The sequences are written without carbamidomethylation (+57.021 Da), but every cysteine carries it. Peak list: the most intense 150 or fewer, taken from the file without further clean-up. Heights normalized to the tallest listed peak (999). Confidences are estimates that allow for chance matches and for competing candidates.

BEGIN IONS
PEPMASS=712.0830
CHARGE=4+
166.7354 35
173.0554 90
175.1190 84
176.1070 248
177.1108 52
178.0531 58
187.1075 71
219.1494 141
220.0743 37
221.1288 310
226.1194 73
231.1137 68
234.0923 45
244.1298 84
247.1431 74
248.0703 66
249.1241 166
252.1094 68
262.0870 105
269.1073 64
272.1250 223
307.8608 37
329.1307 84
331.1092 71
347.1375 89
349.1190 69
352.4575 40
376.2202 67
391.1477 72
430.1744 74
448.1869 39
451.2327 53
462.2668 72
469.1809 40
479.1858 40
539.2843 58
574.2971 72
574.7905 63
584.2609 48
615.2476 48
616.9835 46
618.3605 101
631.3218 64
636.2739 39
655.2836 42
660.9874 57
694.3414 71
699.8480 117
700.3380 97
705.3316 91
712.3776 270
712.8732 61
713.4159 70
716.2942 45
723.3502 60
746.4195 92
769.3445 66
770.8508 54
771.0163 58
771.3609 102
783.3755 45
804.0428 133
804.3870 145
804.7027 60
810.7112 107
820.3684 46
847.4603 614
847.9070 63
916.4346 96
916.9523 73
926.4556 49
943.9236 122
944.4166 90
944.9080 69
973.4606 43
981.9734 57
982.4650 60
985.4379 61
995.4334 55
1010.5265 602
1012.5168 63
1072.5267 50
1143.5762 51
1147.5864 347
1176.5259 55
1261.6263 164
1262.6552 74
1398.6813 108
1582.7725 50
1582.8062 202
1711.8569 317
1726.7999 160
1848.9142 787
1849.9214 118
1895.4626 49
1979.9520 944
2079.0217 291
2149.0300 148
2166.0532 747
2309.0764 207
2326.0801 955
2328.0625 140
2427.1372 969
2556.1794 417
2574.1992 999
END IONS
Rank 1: GDVFTCSVMHEALHNHYTQK(fo)SISR
Confidence: 85%
Not ruled out: none close
Chemical formula: C121H185N37O39S2; Precursor error: -1.5 ppm; Backbone bonds with an ion: 19 of 23; Precursor neutral mass: 2844.303 Da
Annotated peaks:
173.0554	b2
175.1190	y1
187.1075	int SV
219.1494	int VF-CO
220.0743	int CS-CO
221.1288	int FT-CO
231.1137	int FT-H2O
234.0923	int TC-CO
244.1298	a3
247.1431	int VF
248.0703	int CS
249.1241	int FT
252.1094	int HN
262.0870	int TC
269.1073	int MH
272.1250	b3
329.1307	int CSV-H2O
331.1092	int TCS-H2O
347.1375	int CSV
349.1190	int TCS
448.1869	int TCSV
451.2327	int HEAL
462.2668	y4
574.2971	y9^2
616.9835	y15^3
618.3605	y5
631.3218	y10^2
699.8480	y11^2
746.4195	y6
847.4603	y7
847.9070	y14-NH3^2
916.4346	y15-NH3^2
981.9734	y16-NH3^2
1010.5265	y8
1147.5864	y9
1261.6263	y10
1398.6813	y11
1582.8062	y13
1711.8569	y14
1848.9142	y15
1849.9214	y15 M+1
1979.9520	y16
2079.0217	y17
2149.0300	y18-NH3
2166.0532	y18
2309.0764	y19-NH3
2326.0801	y19
2427.1372	y20
2556.1794	y21-H2O
2574.1992	y21

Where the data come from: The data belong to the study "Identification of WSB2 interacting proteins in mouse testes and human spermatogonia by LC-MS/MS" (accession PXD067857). The study's record names Homo sapiens and Mus musculus. Experimental condition: material: spermatogonia cell line lysate; treatment: control IgG pull-down. Peptides were generated by digestion with trypsin. What were the spectra measured on? Orbitrap Fusion Lumos. Processing: isotope clusters collapsed and converted to charge 1; other peaks left as measured.